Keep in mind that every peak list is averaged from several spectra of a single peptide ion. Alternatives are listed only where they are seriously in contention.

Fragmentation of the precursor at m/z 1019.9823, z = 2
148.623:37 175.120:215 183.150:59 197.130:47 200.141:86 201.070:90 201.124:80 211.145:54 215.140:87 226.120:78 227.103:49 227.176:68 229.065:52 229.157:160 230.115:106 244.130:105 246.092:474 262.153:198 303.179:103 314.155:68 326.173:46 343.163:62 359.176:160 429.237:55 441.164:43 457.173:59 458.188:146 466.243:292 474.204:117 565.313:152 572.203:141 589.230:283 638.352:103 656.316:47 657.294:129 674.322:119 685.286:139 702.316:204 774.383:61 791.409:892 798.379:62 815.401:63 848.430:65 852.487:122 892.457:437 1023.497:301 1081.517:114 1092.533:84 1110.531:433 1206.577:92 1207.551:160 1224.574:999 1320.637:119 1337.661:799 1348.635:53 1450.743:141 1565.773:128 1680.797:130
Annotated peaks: 1224.574 = y10, 791.409 = y6, 1337.661 = y11, 246.092 = b2, 892.457 = y7, 1110.531 = y9, 1023.497 = y8, 466.243 = y3, 589.230 = b5, 175.120 = y1, 702.316 = b6, 1207.551 = y10-NH3, 359.176 = b3, 565.313 = y4, 458.188 = internal NLDD, 572.203 = b5-NH3, 1450.743 = y12, 685.286 = b6-NH3, 1680.797 = y14, 1565.773 = y13, 1320.637 = y11-NH3, 674.322 = a6, 474.204 = b4, 303.179 = y2, 227.176 = internal II, 815.401 = b7, 798.379 = b7-NH3, 343.163 = internal NLD, 774.383 = y6-NH3, 457.173 = b4-NH3, 229.065 = b2-NH3, 227.103 = internal PE, 326.173 = internal PEV
Leading candidate: MNLDDIINSMTPEVYQR (0.99)
Modifications: none
Formula: C86H139N23O30S2
Theoretical neutral mass: 2037.9500 Da
Explained intensity: 78%
Backbone bonds with an ion: 14 of 16
Order not fixed by the main ion series: M1-N2, P12-E13

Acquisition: The sample material stems from Escherichia coli. Note that fragmentation was by HCD.